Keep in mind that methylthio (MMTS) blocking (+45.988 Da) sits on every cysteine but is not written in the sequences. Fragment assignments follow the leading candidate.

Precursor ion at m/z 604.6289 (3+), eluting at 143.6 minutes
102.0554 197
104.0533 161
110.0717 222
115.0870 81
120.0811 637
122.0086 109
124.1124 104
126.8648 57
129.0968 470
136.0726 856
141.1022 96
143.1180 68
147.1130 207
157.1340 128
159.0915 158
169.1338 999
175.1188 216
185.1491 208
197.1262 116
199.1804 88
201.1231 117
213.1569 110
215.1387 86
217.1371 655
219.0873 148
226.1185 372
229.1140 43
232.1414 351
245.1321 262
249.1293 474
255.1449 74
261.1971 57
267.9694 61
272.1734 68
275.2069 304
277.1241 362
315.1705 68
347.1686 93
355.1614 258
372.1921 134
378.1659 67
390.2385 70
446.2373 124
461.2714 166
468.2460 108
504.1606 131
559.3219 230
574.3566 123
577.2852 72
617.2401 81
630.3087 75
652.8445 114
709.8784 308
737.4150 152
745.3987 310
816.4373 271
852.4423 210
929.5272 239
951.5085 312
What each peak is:
147.1130	y(1)
275.2069	y(2)
390.2385	y(3)
461.2714	y(4)
574.3566	y(5)
737.4150	y(6)
852.4423	y(7)
951.5085	y(8)
709.8784	y(12)^2+
245.1321	b(2)
652.8445	y(11)-17^2+
217.1371	a(2)
355.1614	internal PQE
378.1659	internal VDY
468.2460	internal PQEI
504.1606	internal CPQE
102.0554	imm(E)
104.0533	imm(M)
Proposed sequence: LMCPQEIVDYIADKK - 99%
Mods: only the fixed ones; Intensity explained: 31%; Bonds covered: 10 of 14; Neutral mass: 1810.865 Da; Order not shown by the fragments: L1-M2, P4-I7

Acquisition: In terms of species, the sample is from Gallus gallus. The sample: strain: specific-pathogen-free White Leghorn; material: spleen; time: 4 days post-infection. The proteins had been digested by trypsin. Source instrument: Q Exactive.